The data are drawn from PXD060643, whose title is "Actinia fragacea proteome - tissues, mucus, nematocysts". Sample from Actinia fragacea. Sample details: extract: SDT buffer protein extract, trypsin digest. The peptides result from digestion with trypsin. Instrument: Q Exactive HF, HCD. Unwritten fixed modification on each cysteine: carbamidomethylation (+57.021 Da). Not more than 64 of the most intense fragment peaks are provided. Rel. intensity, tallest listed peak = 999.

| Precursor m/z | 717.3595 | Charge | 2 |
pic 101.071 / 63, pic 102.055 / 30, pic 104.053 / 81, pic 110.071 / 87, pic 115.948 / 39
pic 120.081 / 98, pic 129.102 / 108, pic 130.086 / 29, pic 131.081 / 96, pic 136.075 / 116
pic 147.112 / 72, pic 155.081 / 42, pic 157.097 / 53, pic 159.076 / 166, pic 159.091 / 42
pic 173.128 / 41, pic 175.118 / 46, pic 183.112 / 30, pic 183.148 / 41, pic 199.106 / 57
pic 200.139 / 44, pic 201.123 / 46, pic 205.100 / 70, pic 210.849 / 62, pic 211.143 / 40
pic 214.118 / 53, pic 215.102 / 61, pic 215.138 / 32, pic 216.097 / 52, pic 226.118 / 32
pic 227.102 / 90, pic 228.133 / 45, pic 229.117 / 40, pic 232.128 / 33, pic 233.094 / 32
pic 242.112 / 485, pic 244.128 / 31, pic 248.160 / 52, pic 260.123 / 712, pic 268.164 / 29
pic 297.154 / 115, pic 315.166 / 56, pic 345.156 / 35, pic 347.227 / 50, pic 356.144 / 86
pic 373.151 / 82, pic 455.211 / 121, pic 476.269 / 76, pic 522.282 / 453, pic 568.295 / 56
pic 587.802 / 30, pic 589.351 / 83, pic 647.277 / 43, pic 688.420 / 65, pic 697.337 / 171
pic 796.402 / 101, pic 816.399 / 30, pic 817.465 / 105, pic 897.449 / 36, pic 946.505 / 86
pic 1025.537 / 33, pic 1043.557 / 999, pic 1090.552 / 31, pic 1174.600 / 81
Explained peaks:
147.112	y1
248.160	y2
347.227	y3
476.269	y4
589.351	y5
688.420	y6
817.465	y7
946.505	y8
1043.557	y9
522.282	y9^2+
1174.600	y10
587.802	y10^2+
159.076	b2
260.123	b3
129.102	y1-H2O
130.086	y1-NH3
242.112	b3-H2O
373.151	b4-H2O
131.081	a2
232.128	a3
173.128	int VT-CO
183.112	int VT-H2O
199.106	int PE-CO
201.123	int VT
205.100	int TM-CO
227.102	int PE
229.117	int EV
233.094	int TM
356.144	int PEE
455.211	int PEEV
568.295	int PEEVL
697.337	int PEEVLE
102.055	imm E
104.053	imm M
Best hit: SATMPEEVLEVTK (confidence 99%)
Modified residues: none; Monoisotopic mass: 1432.7119 Da; Protein match: RNA helicase (LOC116293930, A0A6P8HNP3); Precursor neutral mass: 1432.704 Da